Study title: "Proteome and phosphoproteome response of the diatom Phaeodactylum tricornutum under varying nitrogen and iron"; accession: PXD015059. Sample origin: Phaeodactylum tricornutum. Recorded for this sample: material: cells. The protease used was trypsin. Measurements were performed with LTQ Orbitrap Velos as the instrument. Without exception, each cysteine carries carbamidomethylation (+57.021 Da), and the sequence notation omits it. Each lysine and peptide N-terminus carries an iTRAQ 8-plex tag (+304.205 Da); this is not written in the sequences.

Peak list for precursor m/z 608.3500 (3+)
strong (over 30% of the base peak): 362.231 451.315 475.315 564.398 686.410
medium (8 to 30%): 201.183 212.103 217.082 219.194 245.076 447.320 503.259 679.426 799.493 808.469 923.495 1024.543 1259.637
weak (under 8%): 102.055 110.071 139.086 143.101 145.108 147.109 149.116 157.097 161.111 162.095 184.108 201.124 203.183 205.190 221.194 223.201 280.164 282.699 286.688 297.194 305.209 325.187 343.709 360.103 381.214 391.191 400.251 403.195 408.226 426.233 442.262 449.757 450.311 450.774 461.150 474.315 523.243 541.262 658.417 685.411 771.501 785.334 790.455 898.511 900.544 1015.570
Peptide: GIPNLTDEDIK (0.99)
PTMs: only the fixed ones | Chemical formula: C66[13C]14H135N19[15N]2O26 | Theoretical neutral mass: 1822.0298 Da | Precursor mass error: -0.9 ppm | Intensity explained: 76% | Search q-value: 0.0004 | Species: Phaeodactylum tricornutum | Precursor neutral mass: 1822.028 Da | Residues the ladder does not order: P3-N4
Assignments:
102.055  immonium E
184.108  internal PN-CO
212.103  internal PN
217.082  internal TD
245.076  internal DE
305.209  cleaved tag
325.187  internal IPN
360.103  internal DED
362.231  b1
426.233  internal PNLT
447.320  a2
451.315  y1
461.150  internal TDED
475.315  b2
541.262  internal PNLTD
564.398  y2
658.417  a4
679.426  y3
686.410  b4
771.501  a5
790.455  y4-H2O
799.493  b5
808.469  y4
900.544  b6
923.495  y5
1015.570  b7
1024.543  y6
1259.637  b9